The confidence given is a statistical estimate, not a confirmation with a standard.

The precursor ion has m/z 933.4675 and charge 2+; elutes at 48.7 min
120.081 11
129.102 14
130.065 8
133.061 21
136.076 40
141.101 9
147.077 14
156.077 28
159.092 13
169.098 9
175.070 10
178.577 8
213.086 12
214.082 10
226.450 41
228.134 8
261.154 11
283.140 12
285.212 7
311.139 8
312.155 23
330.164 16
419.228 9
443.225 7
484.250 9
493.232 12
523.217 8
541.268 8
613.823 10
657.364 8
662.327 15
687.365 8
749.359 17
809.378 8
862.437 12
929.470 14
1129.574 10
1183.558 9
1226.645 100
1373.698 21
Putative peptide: ETVYFPSLSGQTFVYK (confidence 90%)
Formula: C89H128N18O26
Mass error: -2.3 ppm
Backbone bonds with an ion: 6 of 15
Neutral mass: 1864.920 Da
Residues the ladder does not order: E1-V3, S7-L8, S9-Q11, T12-K16
Assignments: [(1226.645, "y11"), (136.076, "imm(Y)"), (312.155, "b3-H2O"), (1373.698, "y12"), (330.164, "b3"), (929.470, "y8"), (129.102, "y1-H2O"), (213.086, "b2-H2O"), (493.232, "b4"), (120.081, "imm(F)"), (613.823, "y11^2"), (1129.574, "y10"), (311.139, "YF internal"), (687.365, "y12^2"), (657.364, "y5")]

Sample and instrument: Proteins were digested with trypsin. Instrument = orbitrap; fragmentation = HCD.